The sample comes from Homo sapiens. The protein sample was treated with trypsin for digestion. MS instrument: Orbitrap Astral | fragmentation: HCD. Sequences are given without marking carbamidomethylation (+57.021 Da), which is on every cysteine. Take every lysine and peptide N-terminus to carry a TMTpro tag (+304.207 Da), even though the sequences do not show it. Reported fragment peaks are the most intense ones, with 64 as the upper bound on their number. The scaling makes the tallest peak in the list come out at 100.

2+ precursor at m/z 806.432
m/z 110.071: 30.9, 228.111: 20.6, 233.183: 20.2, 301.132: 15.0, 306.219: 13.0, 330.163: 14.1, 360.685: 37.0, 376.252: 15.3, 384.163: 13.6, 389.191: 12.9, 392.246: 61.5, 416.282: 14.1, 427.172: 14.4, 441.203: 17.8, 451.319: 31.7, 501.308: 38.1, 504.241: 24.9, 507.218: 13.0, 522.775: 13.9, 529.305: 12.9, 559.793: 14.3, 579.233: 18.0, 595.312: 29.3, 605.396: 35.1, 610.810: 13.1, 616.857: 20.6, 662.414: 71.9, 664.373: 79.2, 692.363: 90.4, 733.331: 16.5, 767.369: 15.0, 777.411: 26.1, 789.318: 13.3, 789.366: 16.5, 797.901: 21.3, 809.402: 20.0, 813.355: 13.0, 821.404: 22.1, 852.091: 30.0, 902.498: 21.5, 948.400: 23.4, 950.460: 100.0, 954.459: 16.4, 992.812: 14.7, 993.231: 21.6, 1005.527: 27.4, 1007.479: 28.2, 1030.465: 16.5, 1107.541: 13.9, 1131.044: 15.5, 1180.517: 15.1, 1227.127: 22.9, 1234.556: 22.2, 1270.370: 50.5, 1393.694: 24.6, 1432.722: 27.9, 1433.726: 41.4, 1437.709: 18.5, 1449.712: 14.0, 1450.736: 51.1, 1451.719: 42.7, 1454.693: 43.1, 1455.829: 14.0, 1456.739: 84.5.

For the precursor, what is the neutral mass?
1610.849 Da, the result of (m/z minus 1.00728) times 2.

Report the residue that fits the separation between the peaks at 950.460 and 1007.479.
The difference is 57.019, which corresponds to glycine (G), residue mass 57.021.

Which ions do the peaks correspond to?
ion	m/z
y1+ +K	451.319
y3+ +PG	605.396
y4+ +G	662.414
y8++	610.810
b1+ +S	392.246
b2+ +H	529.305
b3+ +Y	692.363
b4+ +E	821.404
b5+ +E	950.460
b6+ +G	1007.479
b6++	504.241
y6-H2O+	902.498
a2+	501.308
a3+	664.373
H immonium	110.071

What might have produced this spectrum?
{"SHYEEGPGK": "99%"}

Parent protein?
Cytochrome c oxidase subunit 7C, mitochondrial (COX7C, P15954), residues 17 to 25.